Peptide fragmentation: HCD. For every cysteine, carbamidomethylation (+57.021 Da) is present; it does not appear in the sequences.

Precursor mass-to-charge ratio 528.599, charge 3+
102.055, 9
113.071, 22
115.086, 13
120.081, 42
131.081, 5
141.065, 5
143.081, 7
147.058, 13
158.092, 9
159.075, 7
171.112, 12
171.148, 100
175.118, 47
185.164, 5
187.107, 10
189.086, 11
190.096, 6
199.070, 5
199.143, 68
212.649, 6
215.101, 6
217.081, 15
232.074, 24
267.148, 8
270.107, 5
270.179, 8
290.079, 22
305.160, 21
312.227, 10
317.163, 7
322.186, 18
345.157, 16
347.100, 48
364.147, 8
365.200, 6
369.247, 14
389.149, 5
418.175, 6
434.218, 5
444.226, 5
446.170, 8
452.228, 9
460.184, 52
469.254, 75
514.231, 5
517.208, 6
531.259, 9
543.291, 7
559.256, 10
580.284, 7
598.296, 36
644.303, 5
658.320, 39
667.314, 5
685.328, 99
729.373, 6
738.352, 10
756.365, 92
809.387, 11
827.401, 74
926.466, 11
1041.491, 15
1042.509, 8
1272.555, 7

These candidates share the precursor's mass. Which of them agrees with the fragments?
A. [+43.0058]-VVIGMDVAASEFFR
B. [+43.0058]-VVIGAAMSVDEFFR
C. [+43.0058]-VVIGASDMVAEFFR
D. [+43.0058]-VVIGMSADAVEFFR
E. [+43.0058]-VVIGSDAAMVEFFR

[+43.0058]-VVIGMDVAASEFFR, listed as A. Tally of matched b and y ions: 12 for A, 5 for B, 5 for C, 7 for D and 5 for E.

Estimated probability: 99%
Fragment matches: 685.328 y5, 756.365 y6, 469.254 y3, 827.401 y7, 175.118 y1, 120.081 immonium F, 658.320 b6, 598.296 y4, 305.160 y2-NH3, 322.186 y2, 217.081 internal SE, 1041.491 y9, 115.086 a1, 171.112 internal IG, 926.466 y8, 809.387 y7-H2O, 189.086 internal SE-CO, 187.107 internal DV-CO, 738.352 y6-H2O, 452.228 y3-NH3, 102.055 immonium E, 158.092 y1-NH3, 364.147 internal SEF, 270.179 internal VIG, 543.291 b5, 580.284 y4-H2O, 159.075 internal AS, 143.081 b1, 215.101 internal DV, 667.314 y5-H2O, 141.065 internal AS-H2O, 131.081 internal AS-CO, 199.070 internal SE-H2O